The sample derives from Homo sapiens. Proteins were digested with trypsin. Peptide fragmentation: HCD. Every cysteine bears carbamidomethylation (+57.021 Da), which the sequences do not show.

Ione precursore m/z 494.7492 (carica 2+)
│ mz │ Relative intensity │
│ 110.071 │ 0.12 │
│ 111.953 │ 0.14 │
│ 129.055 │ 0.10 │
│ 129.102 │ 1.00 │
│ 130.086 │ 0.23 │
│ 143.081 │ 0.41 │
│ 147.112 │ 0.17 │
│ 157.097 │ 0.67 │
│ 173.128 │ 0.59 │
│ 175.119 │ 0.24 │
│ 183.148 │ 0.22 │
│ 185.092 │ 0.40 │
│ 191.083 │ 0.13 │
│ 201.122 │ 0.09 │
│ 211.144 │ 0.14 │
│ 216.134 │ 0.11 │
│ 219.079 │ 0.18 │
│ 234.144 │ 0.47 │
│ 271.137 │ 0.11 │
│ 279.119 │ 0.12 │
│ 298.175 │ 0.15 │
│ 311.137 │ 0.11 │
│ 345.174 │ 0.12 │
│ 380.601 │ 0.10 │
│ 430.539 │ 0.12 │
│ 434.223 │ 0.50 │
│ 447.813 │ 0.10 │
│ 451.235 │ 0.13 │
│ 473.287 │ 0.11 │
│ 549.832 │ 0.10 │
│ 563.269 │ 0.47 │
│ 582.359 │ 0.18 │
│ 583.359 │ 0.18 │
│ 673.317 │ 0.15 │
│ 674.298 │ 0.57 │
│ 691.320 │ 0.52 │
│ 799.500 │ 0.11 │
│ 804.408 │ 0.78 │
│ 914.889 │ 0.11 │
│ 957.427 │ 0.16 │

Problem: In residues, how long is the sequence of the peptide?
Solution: 9 residues in total.

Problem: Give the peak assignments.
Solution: {"129.102": "y(1)-H2O", "804.408": "y(7)", "157.097": "a(2)", "674.298": "y(6)-NH3", "691.320": "y(6)", "434.223": "y(4)", "234.144": "y(2)", "563.269": "y(5)", "185.092": "b(2)", "130.086": "y(1)-NH3", "183.148": "PL-CO internal", "147.112": "y(1)", "298.175": "b(3)", "673.317": "y(6)-H2O", "211.144": "PL internal", "451.235": "y(8)^2", "345.174": "y(3)-H2O", "216.134": "y(2)-H2O"}

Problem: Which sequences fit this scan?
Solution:
* SPLQEAESK (confident)

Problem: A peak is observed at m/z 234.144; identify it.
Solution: The peak at m/z 234.144 is the ion y(2), which here means the last 2 residues (SK), charge 1+.

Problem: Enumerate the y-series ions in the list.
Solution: y1, y2, y4, y5, y6, y7 and y8.

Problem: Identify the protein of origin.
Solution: Centrosome-associated protein ALMS1 (ALMS1, Q8TCU4), residues 2361 to 2369.

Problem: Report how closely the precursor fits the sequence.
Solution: Calc. m/z 494.7509, error -3.5 ppm.